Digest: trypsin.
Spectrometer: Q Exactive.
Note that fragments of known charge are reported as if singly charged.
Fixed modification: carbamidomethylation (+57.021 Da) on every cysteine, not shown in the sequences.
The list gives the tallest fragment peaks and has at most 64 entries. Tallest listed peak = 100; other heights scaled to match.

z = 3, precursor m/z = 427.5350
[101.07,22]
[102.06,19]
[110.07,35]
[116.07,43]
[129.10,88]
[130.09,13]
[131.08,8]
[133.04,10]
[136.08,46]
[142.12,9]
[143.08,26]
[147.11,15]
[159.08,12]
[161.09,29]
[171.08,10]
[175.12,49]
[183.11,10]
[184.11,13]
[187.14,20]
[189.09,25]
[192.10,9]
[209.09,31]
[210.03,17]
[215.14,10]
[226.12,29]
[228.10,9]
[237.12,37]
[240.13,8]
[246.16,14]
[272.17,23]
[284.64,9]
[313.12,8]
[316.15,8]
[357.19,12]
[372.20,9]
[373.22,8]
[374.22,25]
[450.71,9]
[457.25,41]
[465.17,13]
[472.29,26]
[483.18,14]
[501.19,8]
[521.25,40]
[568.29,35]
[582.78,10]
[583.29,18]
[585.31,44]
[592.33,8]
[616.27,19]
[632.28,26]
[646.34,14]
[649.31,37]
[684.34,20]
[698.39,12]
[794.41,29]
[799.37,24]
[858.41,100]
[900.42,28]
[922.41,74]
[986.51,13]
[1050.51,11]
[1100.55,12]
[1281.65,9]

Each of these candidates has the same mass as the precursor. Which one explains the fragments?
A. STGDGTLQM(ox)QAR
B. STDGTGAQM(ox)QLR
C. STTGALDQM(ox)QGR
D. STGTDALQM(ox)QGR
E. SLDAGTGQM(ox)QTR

STGDGTLQM(ox)QAR, choice A. Matched ions (b and y): 7 for A, 2 for B, 2 for C, 2 for D and 2 for E.

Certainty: 99%
Fragment annotation: {"y1": 175.12, "y2": 246.16, "y3": 374.22, "y4": 521.25, "y5": 649.31, "b2": 189.09, "b7": 632.28, "y3-NH3": 357.19, "y4-CH4SO": 457.25, "y5-CH4SO": 585.31, "y6-CH4SO": 698.39, "b2-H2O": 171.08, "b3-H2O": 228.10, "b6-H2O": 501.19, "a2": 161.09, "imm. Q": 101.07}